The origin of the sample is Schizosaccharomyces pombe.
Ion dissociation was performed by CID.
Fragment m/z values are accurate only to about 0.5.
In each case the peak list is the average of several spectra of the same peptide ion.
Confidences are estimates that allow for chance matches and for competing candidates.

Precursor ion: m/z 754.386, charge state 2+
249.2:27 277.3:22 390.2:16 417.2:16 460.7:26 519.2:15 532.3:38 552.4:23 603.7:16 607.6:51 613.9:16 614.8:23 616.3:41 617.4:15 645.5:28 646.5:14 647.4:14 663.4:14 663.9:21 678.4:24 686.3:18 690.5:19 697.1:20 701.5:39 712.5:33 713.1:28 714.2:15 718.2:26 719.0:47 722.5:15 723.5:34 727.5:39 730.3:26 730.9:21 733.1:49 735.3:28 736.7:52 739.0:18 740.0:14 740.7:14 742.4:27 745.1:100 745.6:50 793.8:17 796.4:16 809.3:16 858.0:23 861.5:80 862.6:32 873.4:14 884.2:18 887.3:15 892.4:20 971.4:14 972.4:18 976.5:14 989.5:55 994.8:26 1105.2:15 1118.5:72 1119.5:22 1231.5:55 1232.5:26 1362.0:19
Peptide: YIIEQTDLDQAAK
How sure: very strong, 99%
Mods: none | Monoisotopic mass: 1506.7566 Da | Explained intensity: 43% | Cleavages seen: 7 of 12 | Taxon: Schizosaccharomyces pombe | Order not fixed by the main ion series: Y1-I2, T6-D7, Q10-K13
Marked peaks:
417.2: y4
532.3: y5
645.5: y6
861.5: y8
989.5: y9
1118.5: y10
1231.5: y11
616.3: y11(2+)
277.3: b2
390.2: b3
519.2: b4
647.4: b5
976.5: b8
742.4: y7-H2O
971.4: y9-H2O
972.4: y9-NH3
730.3: b6-H2O
249.2: a2
745.1: precursor-H2O(2+)
646.5: y6+i
862.6: y8+i
1119.5: y10+i
1232.5: y11+i